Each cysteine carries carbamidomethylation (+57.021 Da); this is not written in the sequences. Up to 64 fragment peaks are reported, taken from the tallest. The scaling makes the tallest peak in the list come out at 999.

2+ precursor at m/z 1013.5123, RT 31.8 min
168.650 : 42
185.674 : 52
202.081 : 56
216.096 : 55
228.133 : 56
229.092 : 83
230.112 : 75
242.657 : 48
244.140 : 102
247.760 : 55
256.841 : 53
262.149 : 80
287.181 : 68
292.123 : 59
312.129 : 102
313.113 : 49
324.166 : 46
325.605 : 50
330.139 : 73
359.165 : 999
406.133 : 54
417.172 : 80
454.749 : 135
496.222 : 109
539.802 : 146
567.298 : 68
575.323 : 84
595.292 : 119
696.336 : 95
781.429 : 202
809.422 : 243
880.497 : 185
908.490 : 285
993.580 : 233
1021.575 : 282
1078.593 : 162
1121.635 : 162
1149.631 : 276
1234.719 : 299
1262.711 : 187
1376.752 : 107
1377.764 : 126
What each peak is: [(244.140, "b2"), (359.165, "b3"), (496.222, "b4"), (595.292, "b5"), (696.336, "b6"), (809.422, "b7"), (908.490, "b8"), (1021.575, "b9"), (1078.593, "b10"), (539.802, "b10++"), (1149.631, "b11"), (575.323, "b11++"), (1262.711, "b12"), (1376.752, "b13"), (202.081, "y2-H2O"), (417.172, "y4-H2O"), (567.298, "a5"), (781.429, "a7"), (880.497, "a8"), (993.580, "a9"), (1121.635, "a11"), (1234.719, "a12"), (216.096, "int. NT"), (228.133, "int. IN"), (229.092, "int. NN"), (230.112, "int. TQ"), (312.129, "int. NNT-H2O"), (330.139, "int. NNT"), (1377.764, "b13 M+1")]
Candidates: {"RSN[Deamidated]HVTIVLGAINNTQSNS": 0.98}
Chemical formula: C83H140N28O31 | Monoisotopic mass: 2025.0239 Da | Error: -6.8 ppm | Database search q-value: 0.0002 | Organism: Flavobacterium johnsoniae

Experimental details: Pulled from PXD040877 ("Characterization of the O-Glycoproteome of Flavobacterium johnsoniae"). Source species: Flavobacterium johnsoniae UW101. Recorded for this sample: strain: UW101; material: soluble fraction; extract: SDS-PAGE gel bands, trypsin digest. The proteins were cleaved with trypsin. The instrument in this experiment was Orbitrap Fusion Lumos.